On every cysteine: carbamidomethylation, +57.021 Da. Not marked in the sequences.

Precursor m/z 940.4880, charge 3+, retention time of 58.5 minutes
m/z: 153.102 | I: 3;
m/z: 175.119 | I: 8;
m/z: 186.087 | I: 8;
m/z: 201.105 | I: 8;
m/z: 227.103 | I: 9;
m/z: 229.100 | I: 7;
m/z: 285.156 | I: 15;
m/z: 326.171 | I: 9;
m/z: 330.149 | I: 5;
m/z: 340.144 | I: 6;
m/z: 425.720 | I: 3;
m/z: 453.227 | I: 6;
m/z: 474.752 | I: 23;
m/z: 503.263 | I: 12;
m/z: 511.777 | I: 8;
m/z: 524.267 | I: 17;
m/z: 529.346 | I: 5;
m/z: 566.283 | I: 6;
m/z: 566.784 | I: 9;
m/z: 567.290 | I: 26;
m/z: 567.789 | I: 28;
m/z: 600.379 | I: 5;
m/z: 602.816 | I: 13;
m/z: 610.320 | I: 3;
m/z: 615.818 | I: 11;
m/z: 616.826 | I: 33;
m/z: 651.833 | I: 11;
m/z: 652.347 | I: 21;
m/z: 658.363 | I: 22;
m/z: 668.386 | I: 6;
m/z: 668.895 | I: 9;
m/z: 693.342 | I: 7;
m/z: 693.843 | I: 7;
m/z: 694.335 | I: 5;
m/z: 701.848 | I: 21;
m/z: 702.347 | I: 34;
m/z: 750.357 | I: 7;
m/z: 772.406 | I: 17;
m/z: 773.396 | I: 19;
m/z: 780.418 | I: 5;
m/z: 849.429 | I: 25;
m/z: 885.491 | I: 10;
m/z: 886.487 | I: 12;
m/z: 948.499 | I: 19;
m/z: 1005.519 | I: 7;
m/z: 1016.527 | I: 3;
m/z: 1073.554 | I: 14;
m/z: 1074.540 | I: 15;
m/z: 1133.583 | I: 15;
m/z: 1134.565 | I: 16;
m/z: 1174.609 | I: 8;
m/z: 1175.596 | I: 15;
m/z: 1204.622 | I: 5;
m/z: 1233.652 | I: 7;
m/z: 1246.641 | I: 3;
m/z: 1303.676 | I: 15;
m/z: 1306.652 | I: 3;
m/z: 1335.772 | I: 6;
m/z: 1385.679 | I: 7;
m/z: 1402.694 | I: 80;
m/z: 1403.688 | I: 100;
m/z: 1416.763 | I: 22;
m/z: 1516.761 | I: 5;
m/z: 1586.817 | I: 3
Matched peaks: y1+ 175.119, y6+ 658.363, y7+ 772.406, y8+ 885.491, y9+ 1016.527, y10+ 1073.554, y11+ 1174.609, y13+ 1402.694, y13++ 701.848, y15+ 1586.817, b3+ 340.144, b4+ 453.227, b5+ 524.267, b7+ 750.357, b8+ 849.429, b9+ 948.499, b9++ 474.752, b10+ 1005.519, b10++ 503.263, b11+ 1133.583, b11++ 567.290, b12++ 616.826, b13+ 1303.676, b13++ 652.347, b14+ 1416.763, y13-NH3+ 1385.679, y13-NH3++ 693.342, int(GQ) 186.087, int(PM-CO) 201.105, int(PE) 227.103, int(PM) 229.100, int(VGQ) 285.156, int(PEV) 326.171, int(PMT) 330.149, int(PEVVGQ) 610.320, b11++ 13C 567.789, y13-NH3++ 13C 693.843, y13++ 13C 702.347, y8+ 13C 886.487, y13+ 13C 1403.688
Proposed peptides:
#1 MAHIAPEVVGQVAIPMTGMINGNQAIR as its M+1 isotope: 90%
Modified residues: none | Molecular formula: C121H204N36O35S3 | Calculated mass: 2817.4452 Da | Cleavages seen: 18 of 26 | Taxon: Homo sapiens | Measured neutral mass: 2818.442 Da (M+1 peak) | Order taken from the database: M1-H3, P6-E7, P15-M16, G22-I26

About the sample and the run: The sample was obtained from Homo sapiens. Frag. method: HCD.